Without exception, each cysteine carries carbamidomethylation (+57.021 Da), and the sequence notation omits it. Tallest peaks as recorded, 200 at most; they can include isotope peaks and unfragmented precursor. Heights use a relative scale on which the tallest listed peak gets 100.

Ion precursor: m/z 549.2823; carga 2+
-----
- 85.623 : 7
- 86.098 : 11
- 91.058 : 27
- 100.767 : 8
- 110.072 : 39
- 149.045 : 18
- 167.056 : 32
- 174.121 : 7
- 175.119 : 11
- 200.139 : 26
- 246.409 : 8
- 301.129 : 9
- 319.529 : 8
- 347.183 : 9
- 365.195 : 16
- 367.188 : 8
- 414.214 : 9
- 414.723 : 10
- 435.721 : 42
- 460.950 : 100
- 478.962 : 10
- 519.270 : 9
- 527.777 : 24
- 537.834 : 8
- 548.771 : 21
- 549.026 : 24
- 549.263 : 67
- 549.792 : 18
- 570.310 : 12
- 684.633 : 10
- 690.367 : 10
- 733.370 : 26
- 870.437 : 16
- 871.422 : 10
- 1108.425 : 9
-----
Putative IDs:
#1 NLHYHSK[+43.0058]R, 85%
Modifications: carbamylation on K7; Molecular formula: C47H72N18O13; Calculated mass: 1096.5526 Da; Precursor error: -2.3 ppm; Share of listed intensity explained: 33%; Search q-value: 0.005; Protein match: Transcriptional regulator FleQ (fleQ, G3XCV0); Taxon: Pseudomonas aeruginosa
Peak labels:
86.098,immonium L/I
110.072,immonium H
175.119,y1
200.139,a2
347.183,b3-18
365.195,b3
367.188,y5^2
414.214,int LHY
435.721,y6^2
570.310,y4
733.370,y5
870.437,y6

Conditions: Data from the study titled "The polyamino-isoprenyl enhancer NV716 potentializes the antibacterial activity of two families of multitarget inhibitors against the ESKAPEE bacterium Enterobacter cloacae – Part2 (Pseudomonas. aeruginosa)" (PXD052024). This one is from Pseudomonas aeruginosa BWHPSA046. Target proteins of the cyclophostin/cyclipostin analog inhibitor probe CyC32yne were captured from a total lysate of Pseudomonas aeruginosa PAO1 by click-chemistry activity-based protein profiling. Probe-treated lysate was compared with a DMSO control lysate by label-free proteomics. Lysate (1 mg/mL) incubated with CyC32yne 200 µM or DMSO overnight; click reaction with desthiobiotin-PEG3-azide; acetone precipitation; streptavidin enrichment; in-gel trypsin digestion; nanoLC-MS/MS on Q Exactive Plus (HCD). Conditions of this sample: strain: PAO1; material: total cell lysate; extract: streptavidin enrichment of desthiobiotin-clicked proteins. The protease used was trypsin. Spectra were acquired on Q Exactive Plus. Note that fragments of known charge are reported as if singly charged.